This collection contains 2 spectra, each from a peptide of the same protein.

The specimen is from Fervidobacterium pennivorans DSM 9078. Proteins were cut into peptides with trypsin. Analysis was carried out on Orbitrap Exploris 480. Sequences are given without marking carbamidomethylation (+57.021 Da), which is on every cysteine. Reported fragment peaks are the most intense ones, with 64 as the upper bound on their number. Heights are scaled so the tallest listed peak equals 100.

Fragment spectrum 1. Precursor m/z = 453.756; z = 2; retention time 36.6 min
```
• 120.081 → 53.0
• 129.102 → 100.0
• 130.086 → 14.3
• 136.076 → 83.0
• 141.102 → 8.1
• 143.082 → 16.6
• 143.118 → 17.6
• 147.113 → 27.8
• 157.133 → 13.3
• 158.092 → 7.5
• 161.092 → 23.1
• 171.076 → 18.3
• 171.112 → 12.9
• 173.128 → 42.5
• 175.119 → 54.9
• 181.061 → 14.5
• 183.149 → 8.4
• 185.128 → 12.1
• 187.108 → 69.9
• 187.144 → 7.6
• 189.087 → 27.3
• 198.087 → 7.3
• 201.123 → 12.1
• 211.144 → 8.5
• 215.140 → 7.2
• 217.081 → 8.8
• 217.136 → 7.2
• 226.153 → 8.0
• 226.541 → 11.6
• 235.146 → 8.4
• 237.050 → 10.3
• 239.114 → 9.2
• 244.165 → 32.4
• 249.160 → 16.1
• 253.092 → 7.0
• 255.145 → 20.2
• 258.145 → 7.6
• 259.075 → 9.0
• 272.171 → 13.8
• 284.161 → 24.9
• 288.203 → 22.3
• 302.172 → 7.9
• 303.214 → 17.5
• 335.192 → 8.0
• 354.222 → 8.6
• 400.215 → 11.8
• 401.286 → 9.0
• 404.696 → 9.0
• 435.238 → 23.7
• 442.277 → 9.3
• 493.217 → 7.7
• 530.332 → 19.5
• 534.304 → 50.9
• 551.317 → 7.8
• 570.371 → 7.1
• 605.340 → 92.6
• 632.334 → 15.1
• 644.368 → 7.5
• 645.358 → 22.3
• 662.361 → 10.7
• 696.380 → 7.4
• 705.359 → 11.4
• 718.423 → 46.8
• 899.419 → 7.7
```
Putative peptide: STLAVYPR - 0.99
Peak labels:
Imm-Y: 136.076
y1-NH3: 158.092
a2: 161.092
b2-H2O: 171.076
y1: 175.119
b2: 189.087
y2-NH3: 255.145
y2: 272.171
b3-H2O: 284.161
b3: 302.172
y3: 435.238
y4: 534.304
y5: 605.340
y6: 718.423

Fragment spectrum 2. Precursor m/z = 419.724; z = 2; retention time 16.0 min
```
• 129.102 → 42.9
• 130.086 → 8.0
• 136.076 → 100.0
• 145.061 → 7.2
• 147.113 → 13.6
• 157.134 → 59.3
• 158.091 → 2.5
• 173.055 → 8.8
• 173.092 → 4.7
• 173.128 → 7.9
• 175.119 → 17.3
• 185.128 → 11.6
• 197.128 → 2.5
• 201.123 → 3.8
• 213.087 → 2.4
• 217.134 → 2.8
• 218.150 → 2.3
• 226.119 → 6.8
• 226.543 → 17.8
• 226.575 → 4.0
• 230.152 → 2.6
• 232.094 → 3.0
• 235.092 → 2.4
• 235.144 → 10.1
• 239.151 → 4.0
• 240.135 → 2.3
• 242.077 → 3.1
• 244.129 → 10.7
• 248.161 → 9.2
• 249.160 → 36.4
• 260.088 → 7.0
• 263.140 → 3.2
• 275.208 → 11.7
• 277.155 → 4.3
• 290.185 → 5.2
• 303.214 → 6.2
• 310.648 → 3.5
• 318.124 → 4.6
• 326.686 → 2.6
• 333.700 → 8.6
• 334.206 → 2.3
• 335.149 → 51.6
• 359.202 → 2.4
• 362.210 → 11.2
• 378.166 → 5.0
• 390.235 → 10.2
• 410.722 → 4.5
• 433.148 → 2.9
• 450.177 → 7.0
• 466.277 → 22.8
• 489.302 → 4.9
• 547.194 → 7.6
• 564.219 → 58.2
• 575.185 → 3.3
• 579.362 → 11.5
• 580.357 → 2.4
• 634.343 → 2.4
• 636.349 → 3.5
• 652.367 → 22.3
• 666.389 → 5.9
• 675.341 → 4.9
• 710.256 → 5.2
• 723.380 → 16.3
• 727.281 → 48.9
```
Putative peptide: DGSLYKR - 0.99
Peak labels:
Imm-Y: 136.076
a2: 145.061
y1-NH3: 158.091
b2: 173.055
y1: 175.119
a3: 232.094
b3-H2O: 242.077
b3: 260.088
y4++: 290.185
y2: 303.214
y5++: 333.700
y6++: 362.210
precursor-H2O++: 410.722
y3: 466.277
y4: 579.362
y5: 666.389

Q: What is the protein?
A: Probable nicotinate-nucleotide adenylyltransferase (nadD, H9U9X3).

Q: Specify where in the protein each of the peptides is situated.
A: STLAVYPR (143-150), DGSLYKR (153-159).

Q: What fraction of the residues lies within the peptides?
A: The peptides include 15 of the 221 residues of the protein (7%).